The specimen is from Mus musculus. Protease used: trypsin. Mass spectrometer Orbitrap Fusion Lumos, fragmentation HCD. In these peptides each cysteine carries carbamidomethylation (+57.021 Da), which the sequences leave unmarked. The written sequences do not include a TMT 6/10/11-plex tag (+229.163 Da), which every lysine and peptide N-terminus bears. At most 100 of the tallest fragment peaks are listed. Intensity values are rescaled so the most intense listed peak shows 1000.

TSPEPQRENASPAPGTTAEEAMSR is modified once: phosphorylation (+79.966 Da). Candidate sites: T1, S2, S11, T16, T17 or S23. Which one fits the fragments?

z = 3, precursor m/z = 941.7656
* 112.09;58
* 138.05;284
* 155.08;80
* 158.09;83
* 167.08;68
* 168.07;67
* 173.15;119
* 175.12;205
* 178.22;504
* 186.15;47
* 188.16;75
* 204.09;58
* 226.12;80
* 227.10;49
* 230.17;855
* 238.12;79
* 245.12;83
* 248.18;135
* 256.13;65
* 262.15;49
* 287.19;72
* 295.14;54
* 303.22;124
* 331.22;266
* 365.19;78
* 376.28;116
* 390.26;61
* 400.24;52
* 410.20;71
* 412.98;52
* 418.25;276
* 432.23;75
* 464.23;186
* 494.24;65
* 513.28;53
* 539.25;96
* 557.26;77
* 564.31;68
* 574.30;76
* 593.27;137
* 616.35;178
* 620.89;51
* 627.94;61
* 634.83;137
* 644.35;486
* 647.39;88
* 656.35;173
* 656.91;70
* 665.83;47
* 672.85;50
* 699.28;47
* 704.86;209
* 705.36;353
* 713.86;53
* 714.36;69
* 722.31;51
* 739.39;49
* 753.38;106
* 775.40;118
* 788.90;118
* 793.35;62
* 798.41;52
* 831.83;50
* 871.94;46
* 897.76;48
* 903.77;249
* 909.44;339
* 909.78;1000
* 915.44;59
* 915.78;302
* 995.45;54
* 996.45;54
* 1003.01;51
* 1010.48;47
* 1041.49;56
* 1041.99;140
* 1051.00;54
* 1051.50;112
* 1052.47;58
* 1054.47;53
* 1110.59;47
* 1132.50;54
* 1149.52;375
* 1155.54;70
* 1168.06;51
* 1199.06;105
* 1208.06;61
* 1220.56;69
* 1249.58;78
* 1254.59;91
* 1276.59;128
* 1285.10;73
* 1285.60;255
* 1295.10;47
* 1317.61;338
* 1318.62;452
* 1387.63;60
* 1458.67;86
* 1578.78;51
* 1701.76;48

The ion evidence from y11+ at 1149.52, y12+ at 1220.56 and y13+ at 1317.61 matches a modified S11 and not a modification on T16. S11, not T17, is consistent with y11+ at 1149.52, y12+ at 1220.56 and y13+ at 1317.61. Evidence: b2+ at 418.25, b9++ at 634.83 and b4+ at 644.35. Fits S11. Does not fit S2. The position is S11, as in TSPEPQRENAS(ph)PAPGTTAEEAMSR.

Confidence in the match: 0.99
Peak identities:
immonium R-NH3	112.09
y1-NH3+	158.09
y1+	175.12
internal APG	226.12
whole tag	230.17
internal PGT-H2O	238.12
y2-NH3+	245.12
internal PGT	256.13
y2+	262.15
a1+	303.22
b1+	331.22
a2+	390.26
b2-H2O+	400.24
b2+	418.25
y4+	464.23
b7++	513.28
internal PGTTAE	557.26
y5+	593.27
a4+	616.35
b9++	634.83
b4+	644.35
b11-H3PO4++	704.86
b11-H3PO4++ 13C	705.36
y6+	722.31
b12-H3PO4++	753.38
b13-H3PO4++	788.90
y7+	793.35
y9+	995.45
y9+ 13C	996.45
y20-H3PO4++	1041.49
b18++	1051.50
y10+	1052.47
y11-NH3+	1132.50
y11+	1149.52
y12+	1220.56
y13+	1317.61
y13+ 13C	1318.62